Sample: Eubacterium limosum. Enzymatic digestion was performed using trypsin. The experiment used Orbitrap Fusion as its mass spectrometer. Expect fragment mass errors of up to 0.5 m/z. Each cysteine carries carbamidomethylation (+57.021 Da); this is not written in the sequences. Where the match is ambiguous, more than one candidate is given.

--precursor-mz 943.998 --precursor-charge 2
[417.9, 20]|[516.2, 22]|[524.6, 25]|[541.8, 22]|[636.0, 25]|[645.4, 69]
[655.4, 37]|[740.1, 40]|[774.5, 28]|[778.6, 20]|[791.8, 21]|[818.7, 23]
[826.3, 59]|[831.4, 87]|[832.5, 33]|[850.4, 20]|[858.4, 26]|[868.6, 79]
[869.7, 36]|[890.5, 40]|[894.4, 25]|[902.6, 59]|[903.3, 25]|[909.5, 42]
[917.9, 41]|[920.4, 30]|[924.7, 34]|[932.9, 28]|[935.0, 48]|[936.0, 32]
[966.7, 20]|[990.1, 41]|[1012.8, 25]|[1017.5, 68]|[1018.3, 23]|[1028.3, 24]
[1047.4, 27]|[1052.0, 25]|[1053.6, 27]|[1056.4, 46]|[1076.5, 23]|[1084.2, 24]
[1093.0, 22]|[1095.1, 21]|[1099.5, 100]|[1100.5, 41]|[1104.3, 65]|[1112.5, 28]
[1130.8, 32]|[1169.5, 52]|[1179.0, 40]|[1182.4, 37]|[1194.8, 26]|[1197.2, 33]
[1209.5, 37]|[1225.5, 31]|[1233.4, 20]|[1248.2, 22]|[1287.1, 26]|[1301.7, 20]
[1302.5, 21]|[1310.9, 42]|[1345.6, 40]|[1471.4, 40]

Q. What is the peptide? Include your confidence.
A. SVIELLQSWGEEVIER [99%]

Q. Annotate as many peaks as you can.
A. y4 at 516.2, y5 at 645.4, b6 at 655.4, y6 at 774.5, y7 at 831.4, y7 13C at 832.5, precursor-H2O(2+) at 935.0, y8 at 1017.5, b9 at 1056.4, y11 at 1345.6

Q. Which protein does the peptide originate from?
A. Branched-chain-amino-acid aminotransferase (B2M23_04105, A0AAC9W5C7), residues 261 to 276.